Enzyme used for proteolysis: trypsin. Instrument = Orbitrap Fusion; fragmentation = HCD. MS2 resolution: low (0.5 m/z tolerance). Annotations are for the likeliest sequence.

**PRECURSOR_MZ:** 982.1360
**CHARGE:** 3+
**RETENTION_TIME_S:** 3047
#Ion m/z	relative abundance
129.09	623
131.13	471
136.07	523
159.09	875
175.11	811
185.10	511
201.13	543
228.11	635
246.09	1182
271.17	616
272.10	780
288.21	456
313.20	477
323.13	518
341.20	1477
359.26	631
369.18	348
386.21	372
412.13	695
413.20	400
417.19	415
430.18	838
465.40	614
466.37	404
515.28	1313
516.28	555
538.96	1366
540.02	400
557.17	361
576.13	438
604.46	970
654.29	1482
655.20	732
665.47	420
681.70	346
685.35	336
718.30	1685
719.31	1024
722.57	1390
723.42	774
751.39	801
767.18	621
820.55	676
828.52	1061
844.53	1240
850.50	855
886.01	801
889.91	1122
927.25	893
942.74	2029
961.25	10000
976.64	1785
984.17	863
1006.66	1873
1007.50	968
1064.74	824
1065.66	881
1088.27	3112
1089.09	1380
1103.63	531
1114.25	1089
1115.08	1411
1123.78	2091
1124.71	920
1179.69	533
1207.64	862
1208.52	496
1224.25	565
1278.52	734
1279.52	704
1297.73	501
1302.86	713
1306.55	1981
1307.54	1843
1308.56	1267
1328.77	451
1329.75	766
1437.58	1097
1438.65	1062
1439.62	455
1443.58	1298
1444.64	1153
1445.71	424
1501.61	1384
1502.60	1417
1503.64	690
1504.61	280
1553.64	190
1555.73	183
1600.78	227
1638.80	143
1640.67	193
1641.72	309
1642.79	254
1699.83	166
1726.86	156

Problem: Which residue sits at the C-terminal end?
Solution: It is arginine (R).

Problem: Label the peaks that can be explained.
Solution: 175.11 y1, 417.19 y3, 718.30 y6, 1501.61 y13, 751.39 y13 2+, 1638.80 y14, 288.21 b2, 359.26 b5 2+, 465.40 b7 2+, 538.96 b8 2+, 1207.64 b9, 604.46 b9 2+, 1306.55 b10, 654.29 b10 2+, 1443.58 b11, 722.57 b11 2+, 828.52 b13 2+, 1064.74 b17 2+, 1114.25 b18 2+, 271.17 b2-NH3, 136.07 imm. Y, 719.31 y6 M+1, 1208.52 b9 M+1, 1307.54 b10 M+1, 1444.64 b11 M+1, 1502.60 y13 M+1

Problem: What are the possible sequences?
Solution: MRHYEIVFMVHPDQSEQVPGM[Oxidation]IER
Confidence in the match: high